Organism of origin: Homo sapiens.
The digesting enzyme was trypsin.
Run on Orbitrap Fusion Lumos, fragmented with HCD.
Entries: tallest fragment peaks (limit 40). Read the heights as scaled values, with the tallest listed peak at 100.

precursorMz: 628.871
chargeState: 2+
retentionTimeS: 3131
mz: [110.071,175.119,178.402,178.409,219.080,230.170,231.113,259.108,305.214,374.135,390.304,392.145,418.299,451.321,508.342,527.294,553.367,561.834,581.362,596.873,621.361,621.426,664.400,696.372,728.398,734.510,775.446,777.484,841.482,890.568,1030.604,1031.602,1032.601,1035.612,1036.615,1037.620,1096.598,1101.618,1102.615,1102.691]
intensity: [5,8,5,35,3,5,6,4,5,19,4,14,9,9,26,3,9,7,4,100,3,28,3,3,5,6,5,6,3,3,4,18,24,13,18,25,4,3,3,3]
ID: [+304.2071]-IYM[+15.9949]LLQR, 90%
Formula: C51[13C]7H98N12[15N]2O14S | Monoisotopic mass: 1255.7283 Da | Explained intensity: 36% | Organism: Homo sapiens | Neutral mass: 1255.727 Da
Interpreted peaks: y1 (175.119), b1 (418.299), b2 (581.362), b3 (728.398), b4 (841.482), y6-CH4SO (775.446), b3-CH4SO (664.400), b4-CH4SO (777.484), b5-CH4SO (890.568), a1 (390.304), a2 (553.367), precursor-CH4SO^2 (596.873), tag ion (305.214)